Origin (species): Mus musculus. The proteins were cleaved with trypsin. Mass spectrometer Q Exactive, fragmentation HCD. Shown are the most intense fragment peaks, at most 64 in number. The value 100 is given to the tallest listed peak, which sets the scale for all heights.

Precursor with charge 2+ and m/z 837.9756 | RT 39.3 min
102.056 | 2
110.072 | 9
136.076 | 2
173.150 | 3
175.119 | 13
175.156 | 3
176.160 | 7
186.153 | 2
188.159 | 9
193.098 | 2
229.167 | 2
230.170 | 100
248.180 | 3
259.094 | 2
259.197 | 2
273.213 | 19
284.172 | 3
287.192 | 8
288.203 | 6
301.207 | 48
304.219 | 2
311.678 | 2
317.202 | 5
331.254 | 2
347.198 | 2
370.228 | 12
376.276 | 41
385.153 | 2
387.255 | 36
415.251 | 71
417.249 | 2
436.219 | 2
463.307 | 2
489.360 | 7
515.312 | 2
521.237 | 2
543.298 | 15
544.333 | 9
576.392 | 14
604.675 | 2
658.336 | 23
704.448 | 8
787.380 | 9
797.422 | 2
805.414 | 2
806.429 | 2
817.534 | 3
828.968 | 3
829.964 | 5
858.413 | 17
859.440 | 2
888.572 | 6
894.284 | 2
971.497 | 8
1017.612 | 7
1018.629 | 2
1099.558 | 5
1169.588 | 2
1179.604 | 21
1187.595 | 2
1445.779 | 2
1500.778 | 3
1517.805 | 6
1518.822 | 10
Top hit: [TMT6plex]-GQQDEALQSLK[TMT6plex] [99%]
Molecular formula: C66[13C]8H125N17[15N]2O24
Calculated mass: 1673.9354 Da
Mass error: +0.7 ppm
Bond coverage: 9 of 10
Measured neutral mass: 1673.937 Da
Residues whose order the peaks leave open: Q3-D4
Peak identities: 102.06 imm(E), 230.17 cleaved tag, 259.20 a1, 287.19 b1, 376.28 y1, 387.26 a2, 415.25 b2, 489.36 y2, 515.31 a3, 576.39 y3, 658.34 b4, 704.45 y4, 787.38 b5, 817.53 y5, 828.97 precursor-H2O(2+), 858.41 b6, 888.57 y6, 971.50 b7, 1017.61 y7, 1099.56 b8